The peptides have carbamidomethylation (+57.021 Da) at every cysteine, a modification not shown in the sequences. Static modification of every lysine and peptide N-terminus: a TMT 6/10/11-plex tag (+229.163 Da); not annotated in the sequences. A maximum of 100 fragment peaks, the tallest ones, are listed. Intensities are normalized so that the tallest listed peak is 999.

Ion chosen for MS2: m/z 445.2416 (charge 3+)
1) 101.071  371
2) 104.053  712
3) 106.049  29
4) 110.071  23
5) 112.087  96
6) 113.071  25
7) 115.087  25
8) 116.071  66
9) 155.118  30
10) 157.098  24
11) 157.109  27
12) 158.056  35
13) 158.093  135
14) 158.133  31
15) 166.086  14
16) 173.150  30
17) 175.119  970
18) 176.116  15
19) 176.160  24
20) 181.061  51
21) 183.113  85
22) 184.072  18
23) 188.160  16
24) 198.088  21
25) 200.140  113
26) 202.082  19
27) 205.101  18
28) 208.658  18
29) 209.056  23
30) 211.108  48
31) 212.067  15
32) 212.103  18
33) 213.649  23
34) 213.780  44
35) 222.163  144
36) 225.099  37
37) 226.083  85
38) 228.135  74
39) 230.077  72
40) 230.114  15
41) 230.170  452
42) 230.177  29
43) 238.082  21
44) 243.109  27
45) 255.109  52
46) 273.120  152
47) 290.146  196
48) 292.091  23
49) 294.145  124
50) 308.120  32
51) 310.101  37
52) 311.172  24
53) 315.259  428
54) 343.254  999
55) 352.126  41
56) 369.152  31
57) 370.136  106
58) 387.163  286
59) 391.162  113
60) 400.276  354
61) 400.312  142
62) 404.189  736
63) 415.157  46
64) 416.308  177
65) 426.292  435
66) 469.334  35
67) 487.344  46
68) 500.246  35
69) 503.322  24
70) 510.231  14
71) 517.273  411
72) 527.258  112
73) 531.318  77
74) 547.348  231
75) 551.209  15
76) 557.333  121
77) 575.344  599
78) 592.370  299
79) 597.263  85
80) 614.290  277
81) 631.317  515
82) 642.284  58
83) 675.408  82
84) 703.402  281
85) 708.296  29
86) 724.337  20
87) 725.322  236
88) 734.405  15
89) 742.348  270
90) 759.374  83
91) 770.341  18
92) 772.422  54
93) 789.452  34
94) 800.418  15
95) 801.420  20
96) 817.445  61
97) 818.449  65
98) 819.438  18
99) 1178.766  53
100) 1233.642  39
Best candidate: ITMQNLNDR - 0.50; LTMQNLNDR - 0.45
The sequence fits with Ile and with Leu.
Fragment annotation (top candidate): 101.07 (imm Q), 104.05 (imm M), 112.09 (imm R-NH3), 157.11 (y1-H2O), 158.09 (y1-NH3), 175.12 (y1), 200.14 (internal-NL-CO), 202.08 (internal-ND-CO), 228.14 (internal-NL), 230.08 (internal-ND), 230.17 (cleaved tag), 243.11 (internal-QN), 273.12 (y2-NH3), 290.15 (y2), 315.26 (a1), 343.25 (b1), 387.16 (y3-NH3), 404.19 (y3), 416.31 (a2), 426.29 (b2-H2O), 500.25 (y4-NH3), 517.27 (y4), 547.35 (a3), 557.33 (b3-H2O), 575.34 (b3), 614.29 (y5-NH3), 631.32 (y5), 675.41 (a4), 703.40 (b4), 742.35 (y6-NH3), 759.37 (y6), 789.45 (a5), 800.42 (b5-NH3), 817.45 (b5)

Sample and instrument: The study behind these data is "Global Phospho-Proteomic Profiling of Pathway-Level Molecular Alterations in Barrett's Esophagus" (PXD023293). Sample source (organism): Homo sapiens. Sample conditions: material: esophageal biopsy; multiplexed: Barrett's esophagus, paired adjacent normal and non-Barrett's control biopsies. The peptides come from proteins digested with trypsin. Measured on Q Exactive HF-X. The software merged each recognised isotope cluster into one peak at charge 1.